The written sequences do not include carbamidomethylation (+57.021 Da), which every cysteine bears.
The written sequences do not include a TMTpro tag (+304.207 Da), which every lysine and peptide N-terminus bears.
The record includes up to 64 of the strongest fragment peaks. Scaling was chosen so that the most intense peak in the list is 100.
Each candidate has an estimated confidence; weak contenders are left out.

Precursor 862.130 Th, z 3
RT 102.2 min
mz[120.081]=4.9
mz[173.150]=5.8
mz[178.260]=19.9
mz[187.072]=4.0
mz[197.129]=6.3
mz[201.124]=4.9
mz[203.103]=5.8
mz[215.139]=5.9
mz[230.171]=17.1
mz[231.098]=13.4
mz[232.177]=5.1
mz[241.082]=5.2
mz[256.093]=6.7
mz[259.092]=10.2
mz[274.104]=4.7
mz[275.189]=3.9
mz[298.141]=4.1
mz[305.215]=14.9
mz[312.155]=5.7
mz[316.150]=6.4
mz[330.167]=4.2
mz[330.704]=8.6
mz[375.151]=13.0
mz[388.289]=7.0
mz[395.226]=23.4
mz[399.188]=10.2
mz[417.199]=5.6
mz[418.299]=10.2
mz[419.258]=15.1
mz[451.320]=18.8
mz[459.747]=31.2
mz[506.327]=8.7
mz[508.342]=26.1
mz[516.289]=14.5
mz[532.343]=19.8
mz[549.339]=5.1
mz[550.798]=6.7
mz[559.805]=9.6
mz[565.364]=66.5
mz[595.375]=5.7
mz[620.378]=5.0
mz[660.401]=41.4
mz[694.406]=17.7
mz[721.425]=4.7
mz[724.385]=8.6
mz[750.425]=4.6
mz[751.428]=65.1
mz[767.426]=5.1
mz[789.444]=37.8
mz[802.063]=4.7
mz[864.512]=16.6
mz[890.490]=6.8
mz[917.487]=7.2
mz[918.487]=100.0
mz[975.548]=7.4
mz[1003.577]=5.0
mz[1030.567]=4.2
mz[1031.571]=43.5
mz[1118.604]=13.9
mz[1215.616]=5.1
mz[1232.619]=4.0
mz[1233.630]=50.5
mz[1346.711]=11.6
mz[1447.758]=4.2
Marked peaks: y1 +K = 451.320, y2 +G = 508.342, y3 +S = 595.375, b1 +N = 419.258, b2 +L = 532.343, b3 +Q = 660.401, b4 +E = 789.444, b5 +E = 918.487, b6 +I = 1031.571, b7 +S = 1118.604, b8 +D = 1233.630, b9 +L = 1346.711, b10 +T = 1447.758, b8-H2O = 1215.616, a5 = 890.490, a6 = 1003.577, int. LT-H2O = 197.129, int. IS = 201.124, int. LT = 215.139, int. EE-CO = 231.098, int. EE-H2O = 241.082, int. EE = 259.092, int. ISD-H2O = 298.141, int. EIS-H2O = 312.155, int. ISD = 316.150, int. EIS = 330.167, int. SDLT = 417.199, intact tag = 305.215
Possible peptides:
#1 NLQEEISDLTDQVSLSGK (strong)
Elemental formula: C98[13C]14H188N24[15N]4O40
Calculated monoisotopic mass: 2583.3889 Da
Matched intensity: 52%
Backbone bonds with an ion: 13 of 17
Source protein: Myosin-7B (Myh7b, A2AQP0)
Residues: 1511-1528
Observed mass: 2583.368 Da

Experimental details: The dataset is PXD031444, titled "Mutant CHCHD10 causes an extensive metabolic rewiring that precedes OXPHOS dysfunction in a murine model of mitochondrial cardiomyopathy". The sample analysed here came from Mus musculus. The proteins were cleaved with trypsin. MS/MS on Orbitrap Fusion Lumos, fragmentation by HCD.